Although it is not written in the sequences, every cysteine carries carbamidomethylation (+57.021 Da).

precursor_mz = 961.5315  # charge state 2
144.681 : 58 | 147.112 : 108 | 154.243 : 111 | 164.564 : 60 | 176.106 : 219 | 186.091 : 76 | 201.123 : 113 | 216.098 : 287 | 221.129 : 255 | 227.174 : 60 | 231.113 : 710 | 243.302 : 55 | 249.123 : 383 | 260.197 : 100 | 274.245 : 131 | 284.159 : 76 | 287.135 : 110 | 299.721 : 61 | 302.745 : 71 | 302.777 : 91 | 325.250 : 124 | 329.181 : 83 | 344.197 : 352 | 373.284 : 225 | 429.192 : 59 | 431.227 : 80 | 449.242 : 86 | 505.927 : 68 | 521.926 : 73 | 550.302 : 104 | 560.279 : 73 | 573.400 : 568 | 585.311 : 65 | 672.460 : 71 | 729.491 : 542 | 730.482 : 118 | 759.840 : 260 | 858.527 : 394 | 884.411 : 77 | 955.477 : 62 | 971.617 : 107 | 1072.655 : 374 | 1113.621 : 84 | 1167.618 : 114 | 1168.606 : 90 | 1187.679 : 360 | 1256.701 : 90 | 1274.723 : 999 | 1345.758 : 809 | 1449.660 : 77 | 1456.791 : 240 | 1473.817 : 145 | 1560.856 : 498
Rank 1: FTLSQASDTLEGVSLLLK (prob. 99%)
Error: +4.0 ppm | Intensity explained: 78% | Bonds covered: 15 of 17 | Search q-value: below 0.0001 | Source protein: ER membrane protein complex subunit 8/9 homolog (EMC8-9, Q9W1Y1) | Observed mass: 1921.048 Da
Peaks accounted for: 147.112 y1, 201.123 LS internal, 216.098 SQ internal, 221.129 a2, 227.174 LL internal, 231.113 b2-H2O, 249.123 b2, 260.197 y2, 287.135 SQA internal, 329.181 LSQ internal, 344.197 b3-H2O, 373.284 y3, 431.227 b4-H2O, 449.242 b4, 560.279 b5-NH3, 573.400 y5, 672.460 y6, 729.491 y7, 858.527 y8, 971.617 y9, 1072.655 y10, 1187.679 y11, 1256.701 y12-H2O, 1274.723 y12, 1345.758 y13, 1456.791 y14-NH3, 1473.817 y14, 1560.856 y15

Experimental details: Taxon: Drosophila melanogaster. Experimental condition: material: flight muscle. Enzyme: trypsin. Instrument and fragmentation method: Q Exactive HF, HCD.